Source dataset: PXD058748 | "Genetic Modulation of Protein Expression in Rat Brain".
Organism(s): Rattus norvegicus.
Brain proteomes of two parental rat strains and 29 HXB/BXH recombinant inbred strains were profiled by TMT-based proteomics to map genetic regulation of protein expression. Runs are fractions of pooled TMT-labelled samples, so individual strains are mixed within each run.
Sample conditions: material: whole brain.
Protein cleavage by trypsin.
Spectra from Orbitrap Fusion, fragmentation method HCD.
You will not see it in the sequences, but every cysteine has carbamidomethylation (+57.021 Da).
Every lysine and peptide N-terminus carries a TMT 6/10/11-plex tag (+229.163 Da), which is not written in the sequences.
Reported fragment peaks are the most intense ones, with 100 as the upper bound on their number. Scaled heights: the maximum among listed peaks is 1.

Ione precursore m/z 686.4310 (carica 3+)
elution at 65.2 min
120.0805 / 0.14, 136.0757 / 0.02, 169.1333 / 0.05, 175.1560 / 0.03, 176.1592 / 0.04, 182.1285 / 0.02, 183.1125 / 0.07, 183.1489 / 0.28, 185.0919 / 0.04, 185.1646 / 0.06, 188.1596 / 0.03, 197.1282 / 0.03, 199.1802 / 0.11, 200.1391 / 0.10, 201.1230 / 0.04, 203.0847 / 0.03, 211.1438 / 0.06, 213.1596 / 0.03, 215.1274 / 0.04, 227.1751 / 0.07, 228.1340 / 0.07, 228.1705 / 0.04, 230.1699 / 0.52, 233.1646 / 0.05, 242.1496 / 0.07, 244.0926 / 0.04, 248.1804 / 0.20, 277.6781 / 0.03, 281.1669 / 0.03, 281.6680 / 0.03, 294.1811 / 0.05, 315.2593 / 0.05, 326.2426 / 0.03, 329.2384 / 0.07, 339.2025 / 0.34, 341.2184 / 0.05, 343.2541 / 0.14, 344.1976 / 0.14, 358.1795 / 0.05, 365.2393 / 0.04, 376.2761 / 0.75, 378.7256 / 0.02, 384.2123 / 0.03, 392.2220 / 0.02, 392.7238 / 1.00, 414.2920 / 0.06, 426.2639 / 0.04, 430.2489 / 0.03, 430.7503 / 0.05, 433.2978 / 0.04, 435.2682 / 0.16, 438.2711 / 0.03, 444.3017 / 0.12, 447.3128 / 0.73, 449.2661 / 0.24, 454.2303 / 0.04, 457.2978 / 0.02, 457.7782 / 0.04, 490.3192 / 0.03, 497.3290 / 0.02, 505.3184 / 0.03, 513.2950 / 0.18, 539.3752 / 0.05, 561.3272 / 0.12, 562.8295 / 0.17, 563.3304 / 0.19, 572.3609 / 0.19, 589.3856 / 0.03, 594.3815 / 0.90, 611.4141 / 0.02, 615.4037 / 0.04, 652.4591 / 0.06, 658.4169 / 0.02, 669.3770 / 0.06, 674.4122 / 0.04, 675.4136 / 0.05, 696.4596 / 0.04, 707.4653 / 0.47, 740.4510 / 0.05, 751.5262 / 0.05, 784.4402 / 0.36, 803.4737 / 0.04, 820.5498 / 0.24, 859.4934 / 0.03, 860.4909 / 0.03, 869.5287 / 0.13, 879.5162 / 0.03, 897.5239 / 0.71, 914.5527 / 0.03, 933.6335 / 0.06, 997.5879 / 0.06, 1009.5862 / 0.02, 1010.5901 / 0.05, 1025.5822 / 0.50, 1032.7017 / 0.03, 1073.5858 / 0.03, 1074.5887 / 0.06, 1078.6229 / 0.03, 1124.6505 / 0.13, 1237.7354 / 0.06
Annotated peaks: {"y1": 376.2761, "y2": 447.3128, "y3": 594.3815, "y4": 707.4653, "y5": 820.5498, "y6": 933.6335, "y7": 1032.7017, "b1": 343.2541, "b2": 444.3017, "b3": 572.3609, "b5": 784.4402, "b6": 897.5239, "b7": 1025.5822, "b8": 1124.6505, "b9": 1237.7354, "b4-H2O": 669.3770, "b6-H2O": 879.5162, "a1": 315.2593, "a6": 869.5287, "a7": 997.5879, "internal-PI-CO": 183.1489, "internal-VL-CO": 185.1646, "internal-LL-CO": 199.1802, "internal-QV-CO": 200.1391, "internal-PI": 211.1438, "internal-VL": 213.1596, "internal-LL": 227.1751, "internal-QV": 228.1340, "internal-IQ": 242.1496, "internal-QD": 244.0926, "internal-VLL": 326.2426, "internal-PIQ": 339.2025, "internal-IQV": 341.2184, "internal-PIQV": 438.2711, "internal-QDPI": 454.2303, "immonium F": 120.0805, "cleaved tag": 230.1699}
Match: LTQDPIQVLLIFAK
Confidence: high, 99%
Molecular formula: C92[13C]8H167N19[15N]2O24
Monoisotopic mass: 2056.2702 Da
Share of listed intensity explained: 64%
Bonds covered: 12 of 13
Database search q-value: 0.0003